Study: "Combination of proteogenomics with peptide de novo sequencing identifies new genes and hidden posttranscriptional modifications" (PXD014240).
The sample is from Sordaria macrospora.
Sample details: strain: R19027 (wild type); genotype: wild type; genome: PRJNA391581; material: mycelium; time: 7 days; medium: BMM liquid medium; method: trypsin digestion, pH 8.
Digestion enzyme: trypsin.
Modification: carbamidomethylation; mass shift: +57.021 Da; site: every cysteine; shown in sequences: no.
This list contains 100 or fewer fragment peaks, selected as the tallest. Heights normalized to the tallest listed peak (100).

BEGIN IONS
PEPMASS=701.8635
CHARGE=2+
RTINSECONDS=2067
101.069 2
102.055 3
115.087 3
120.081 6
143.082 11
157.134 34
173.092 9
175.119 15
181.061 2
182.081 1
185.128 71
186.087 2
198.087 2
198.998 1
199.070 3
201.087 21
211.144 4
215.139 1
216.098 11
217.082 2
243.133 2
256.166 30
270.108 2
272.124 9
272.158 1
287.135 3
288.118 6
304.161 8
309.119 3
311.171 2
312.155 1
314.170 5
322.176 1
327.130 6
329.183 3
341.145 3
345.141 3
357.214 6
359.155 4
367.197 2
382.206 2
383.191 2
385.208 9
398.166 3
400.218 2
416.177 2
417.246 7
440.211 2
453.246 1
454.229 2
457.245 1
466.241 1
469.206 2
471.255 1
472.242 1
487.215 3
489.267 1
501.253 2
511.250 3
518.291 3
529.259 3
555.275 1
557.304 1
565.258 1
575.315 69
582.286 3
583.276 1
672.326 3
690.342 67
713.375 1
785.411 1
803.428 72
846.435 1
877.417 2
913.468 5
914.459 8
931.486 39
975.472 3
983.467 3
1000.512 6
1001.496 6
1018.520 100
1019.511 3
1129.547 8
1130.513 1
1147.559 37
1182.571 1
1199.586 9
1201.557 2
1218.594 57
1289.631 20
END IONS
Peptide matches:
* IAAESQLDGTIER	very high
Mods: none | Matched intensity: 91% | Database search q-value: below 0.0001 | Protein match: Uncharacterized protein (SMACR_03655, A0A8S8ZZW3) | Location: 52-64 | Protein's organism: Sordaria macrospora | Precursor neutral mass: 1401.712 Da | Residues whose order the peaks leave open: none
Marked peaks:
- y9, 1018.52
- y7, 803.43
- b2, 185.13
- y5, 575.32
- y6, 690.34
- y11, 1218.59
- y8, 931.49
- y10, 1147.56
- a2, 157.13
- b3, 256.17
- int. AE, 201.09
- y12, 1289.63
- y1, 175.12
- int. AA, 143.08
- int. SQ, 216.10
- int. AAE, 272.12
- int. AE-CO, 173.09
- b4, 385.21
- y8-NH3, 914.46
- y2, 304.16
- y10-H2O, 1129.55
- y3, 417.25
- int. ESQ-H2O, 327.13
- y9-NH3, 1001.50
- a4, 357.21
- y9-H2O, 1000.51
- int. AES, 288.12
- y8-H2O, 913.47
- int. AAES, 359.16
- Imm-E, 102.06
- y6-H2O, 672.33
- int. AA-CO, 115.09
- y2-NH3, 287.14
- y4, 518.29
- b6-H2O, 582.29
- int. SQL, 329.18
- int. ES-H2O, 199.07
- int. ESQ, 345.14
- b5-H2O, 454.23
- int. SQ-H2O, 198.09
- int. AESQ, 416.18
- int. AES-H2O, 270.11
- int. SQL-H2O, 311.17
- int. IE, 243.13
- y9-NH3++, 501.25
- b4-H2O, 367.20
- y11-NH3, 1201.56
- y3-NH3, 400.22
- int. ES, 217.08
- b6-NH3, 583.28
- y7-H2O, 785.41
- b7, 713.38
- b5, 472.24
- y8-H2O++, 457.25
- y8++, 466.24
- int. GTI, 272.16
- y5-H2O, 557.30
- int. TI, 215.14